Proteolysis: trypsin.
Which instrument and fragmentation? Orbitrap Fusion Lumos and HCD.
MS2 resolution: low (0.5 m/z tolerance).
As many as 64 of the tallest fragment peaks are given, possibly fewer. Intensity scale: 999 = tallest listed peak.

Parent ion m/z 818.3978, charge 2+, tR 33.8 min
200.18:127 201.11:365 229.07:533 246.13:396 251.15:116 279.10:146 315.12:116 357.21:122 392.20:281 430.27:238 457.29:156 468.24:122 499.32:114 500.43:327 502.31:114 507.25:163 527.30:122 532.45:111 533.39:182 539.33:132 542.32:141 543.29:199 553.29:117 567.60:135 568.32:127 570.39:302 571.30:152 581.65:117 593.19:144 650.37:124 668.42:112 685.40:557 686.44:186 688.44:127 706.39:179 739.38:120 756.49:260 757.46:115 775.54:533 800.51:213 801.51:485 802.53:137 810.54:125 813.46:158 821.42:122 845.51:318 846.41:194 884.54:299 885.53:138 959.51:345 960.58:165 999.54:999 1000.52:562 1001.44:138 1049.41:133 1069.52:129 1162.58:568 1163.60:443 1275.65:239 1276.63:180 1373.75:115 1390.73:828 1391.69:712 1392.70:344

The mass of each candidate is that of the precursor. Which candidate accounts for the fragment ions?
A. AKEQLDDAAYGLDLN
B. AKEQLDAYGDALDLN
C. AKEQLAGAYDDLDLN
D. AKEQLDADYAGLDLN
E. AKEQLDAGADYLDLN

E, namely AKEQLDAGADYLDLN. Count of matched b and y ions: 11 for A, 10 for B, 8 for C, 11 for D and 14 for E.

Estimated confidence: 99%
Peak identities: b2 (200.18) | y2 (246.13) | b4 (457.29) | b10++ (500.43) | a5 (542.32) | b5-NH3 (553.29) | b5 (570.39) | b5 isotope (571.30) | b6-NH3 (668.42) | b6 (685.40) | b6 isotope (686.44) | b7-NH3 (739.38) | b7 (756.49) | b7 isotope (757.46) | b8 (813.46) | b9 (884.54) | b9 isotope (885.53) | b10 (999.54) | b10 isotope (1000.52) | b11 (1162.58) | b11 isotope (1163.60) | b12 (1275.65) | b12 isotope (1276.63) | b13-NH3 (1373.75) | b13 (1390.73) | b13 isotope (1391.69)